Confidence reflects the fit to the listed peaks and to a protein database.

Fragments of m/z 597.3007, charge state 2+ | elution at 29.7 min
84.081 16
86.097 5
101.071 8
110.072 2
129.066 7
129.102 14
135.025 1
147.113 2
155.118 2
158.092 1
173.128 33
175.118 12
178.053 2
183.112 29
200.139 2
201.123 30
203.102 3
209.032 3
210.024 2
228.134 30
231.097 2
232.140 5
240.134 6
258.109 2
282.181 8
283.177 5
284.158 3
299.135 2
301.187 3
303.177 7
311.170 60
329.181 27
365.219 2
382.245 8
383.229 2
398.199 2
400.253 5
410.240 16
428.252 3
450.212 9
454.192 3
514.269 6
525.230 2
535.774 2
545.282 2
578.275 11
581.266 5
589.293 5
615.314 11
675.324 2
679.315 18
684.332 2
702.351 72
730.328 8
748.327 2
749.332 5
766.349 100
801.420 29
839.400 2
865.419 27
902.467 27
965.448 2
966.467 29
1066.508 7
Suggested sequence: GAVTVSTQM(+15.99)AGR, probability 0.99
Mods: oxidation on M9
Monoisotopic mass: 1192.5870 Da
Error: -0.1 ppm
Intensity explained: 80%
Taxon: Amycolatopsis mediterranei
Measured neutral mass: 1192.587 Da
Residues whose order the peaks leave open: G1-A2
Fragment annotation: 766.349 [y7], 702.351 [y7-CH4SO], 311.170 [b4-H2O], 173.128 [internal VT-CO], 201.123 [internal VT], 228.134 [b3], 966.467 [y9], 183.112 [internal VT-H2O], 801.420 [y8-CH4SO], 902.467 [y9-CH4SO], 865.419 [y8], 329.181 [b4], 679.315 [y6], 410.240 [b5-H2O], 175.118 [y1], 578.275 [y5], 450.212 [y4], 101.071 [a2], 303.177 [y3], 129.066 [b2], 514.269 [y5-CH4SO], 400.253 [a5], 232.140 [y2], 301.187 [a4], 428.252 [b5], 200.139 [a3], 158.092 [y1-NH3]

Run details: Sample: Amycolatopsis mediterranei S699. Proteome profiling compares wild type Amycolatopsis mediterranei S699 with the mutant DCO#34, which produces 24-desmethylrifamycin B, at 42 h and 96 h of growth to study how rifamycin and its analog are made. A strain that does not produce the analog serves as negative control. Conditions of this sample: material: cells. Protease: trypsin. Which instrument? Q Exactive.